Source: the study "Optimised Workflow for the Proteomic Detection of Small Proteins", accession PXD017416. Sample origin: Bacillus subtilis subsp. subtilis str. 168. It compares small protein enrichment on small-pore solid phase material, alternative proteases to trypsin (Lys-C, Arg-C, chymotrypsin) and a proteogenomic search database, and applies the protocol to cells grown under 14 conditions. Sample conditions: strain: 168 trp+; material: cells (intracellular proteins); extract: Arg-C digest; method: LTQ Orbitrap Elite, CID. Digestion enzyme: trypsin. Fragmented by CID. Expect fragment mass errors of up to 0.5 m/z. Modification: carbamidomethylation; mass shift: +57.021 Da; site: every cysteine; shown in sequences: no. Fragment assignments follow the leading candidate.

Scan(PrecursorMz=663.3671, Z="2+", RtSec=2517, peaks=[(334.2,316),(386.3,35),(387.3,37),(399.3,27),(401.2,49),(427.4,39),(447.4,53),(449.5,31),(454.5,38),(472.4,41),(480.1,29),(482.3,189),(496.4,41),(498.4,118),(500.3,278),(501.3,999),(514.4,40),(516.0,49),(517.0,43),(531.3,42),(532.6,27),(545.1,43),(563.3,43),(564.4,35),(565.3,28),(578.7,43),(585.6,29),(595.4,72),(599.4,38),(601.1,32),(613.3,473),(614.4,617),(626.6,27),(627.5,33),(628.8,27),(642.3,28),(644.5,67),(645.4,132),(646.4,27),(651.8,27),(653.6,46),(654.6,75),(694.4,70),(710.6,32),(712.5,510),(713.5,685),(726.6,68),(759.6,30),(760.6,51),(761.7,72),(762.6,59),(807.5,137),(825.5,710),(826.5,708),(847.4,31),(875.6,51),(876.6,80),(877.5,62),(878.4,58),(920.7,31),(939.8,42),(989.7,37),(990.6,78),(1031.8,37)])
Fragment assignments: 501.3 (y4); 614.4 (y5 +I); 713.5 (y6 +V); 826.5 (y7 +I); 500.3 (b5); 613.3 (b6 +I); 712.5 (b7 +V); 825.5 (b8 +I); 386.3 (y3-H2O); 482.3 (b5-H2O); 595.4 (b6-H2O); 694.4 (b7-H2O); 807.5 (b8-H2O); 472.4 (a5)
Likeliest peptide: AVDTLIVIPNDR
Confidence in the match: strong, 90%
Calculated monoisotopic mass: 1324.7351 Da | Precursor mass error: -11.6 ppm | Backbone bonds with an ion: 4 of 11 | Source protein: Cell division protein FtsZ (ftsZ, P17865) | Measured neutral mass: 1324.720 Da | Order not shown by the fragments: A1-L5, P9-R12